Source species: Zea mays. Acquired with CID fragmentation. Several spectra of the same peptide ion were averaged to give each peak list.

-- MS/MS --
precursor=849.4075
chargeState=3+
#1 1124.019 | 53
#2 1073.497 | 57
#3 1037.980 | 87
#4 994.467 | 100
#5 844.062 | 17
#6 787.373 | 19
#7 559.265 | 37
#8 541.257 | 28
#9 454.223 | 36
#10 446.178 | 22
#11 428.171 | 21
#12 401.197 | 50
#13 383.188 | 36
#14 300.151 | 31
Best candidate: ADITASPTQLNGTHMDFDELEIK
P(correct): 0.60
Other contenders: something unlisted (prob. 0.40)
Peak assignments:
| m/z | ion |
|---|---|
| 994.47 | y17^2 |
| 1037.98 | y18^2 |
| 1073.50 | y19^2 |
| 1124.02 | y20^2 |
| 787.37 | y21^3 |
| 300.15 | b3 |
| 401.20 | b4 |
| 559.27 | b6 |
| 383.19 | b4-H2O |
| 454.22 | b5-H2O |
| 541.26 | b6-H2O |